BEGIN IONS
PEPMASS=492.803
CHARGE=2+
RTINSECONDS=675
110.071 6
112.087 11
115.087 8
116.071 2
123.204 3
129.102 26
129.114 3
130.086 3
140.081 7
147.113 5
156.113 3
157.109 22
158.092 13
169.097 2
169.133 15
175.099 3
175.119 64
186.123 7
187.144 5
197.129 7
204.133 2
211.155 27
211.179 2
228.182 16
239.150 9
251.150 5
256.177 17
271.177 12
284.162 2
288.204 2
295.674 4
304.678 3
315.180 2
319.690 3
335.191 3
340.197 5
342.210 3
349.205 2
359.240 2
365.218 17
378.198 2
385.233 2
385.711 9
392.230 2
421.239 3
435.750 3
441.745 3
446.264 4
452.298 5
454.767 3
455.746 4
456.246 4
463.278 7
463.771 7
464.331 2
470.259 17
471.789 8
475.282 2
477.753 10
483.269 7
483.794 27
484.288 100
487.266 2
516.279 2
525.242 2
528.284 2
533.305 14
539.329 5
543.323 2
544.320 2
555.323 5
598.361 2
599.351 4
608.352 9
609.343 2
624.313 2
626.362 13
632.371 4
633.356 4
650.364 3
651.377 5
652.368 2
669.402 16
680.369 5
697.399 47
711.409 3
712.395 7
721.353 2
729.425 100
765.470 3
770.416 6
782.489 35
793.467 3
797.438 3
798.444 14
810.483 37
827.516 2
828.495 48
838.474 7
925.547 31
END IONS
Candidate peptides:
  RVPVSSALR (99%)
Modifications: none | Molecular formula: C42H77N15O12 | Theoretical neutral mass: 983.5876 Da | Share of listed intensity explained: 68% | Precursor neutral mass: 983.591 Da
Assignments:
| m/z | ion |
|---|---|
| 175.12 | y1 |
| 288.20 | y2 |
| 359.24 | y3 |
| 533.31 | y5 |
| 632.37 | y6 |
| 729.43 | y7 |
| 365.22 | y7++ |
| 828.50 | y8 |
| 256.18 | b2 |
| 452.30 | b4 |
| 539.33 | b5 |
| 626.36 | b6 |
| 697.40 | b7 |
| 349.21 | b7++ |
| 810.48 | b8 |
| 157.11 | y1-H2O |
| 158.09 | y1-NH3 |
| 271.18 | y2-NH3 |
| 342.21 | y3-NH3 |
| 516.28 | y5-NH3 |
| 711.41 | y7-H2O |
| 712.40 | y7-NH3 |
| 239.15 | b2-NH3 |
| 608.35 | b6-H2O |
| 304.68 | b6-H2O++ |
| 680.37 | b7-NH3 |
| 340.20 | b7-H2O++ |
| 129.11 | a1 |
| 228.18 | a2 |
| 669.40 | a7 |
| 782.49 | a8 |
| 483.79 | p-H2O++ |
| 484.29 | p-NH3++ |
| 169.13 | internal VP-CO |
| 197.13 | internal VP |
| 284.16 | internal PVS |
| 112.09 | Imm-R-NH3 |

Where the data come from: This one is from Akkermansia muciniphila ATCC BAA-835. Recorded for this sample: strain: MucT (ATCC BAA-835); material: cells; medium: basal medium; treatment: vehicle control; time: 21 h. Digestion: trypsin. The fragmentation method was HCD, and the measurements were made on Orbitrap Exploris 480.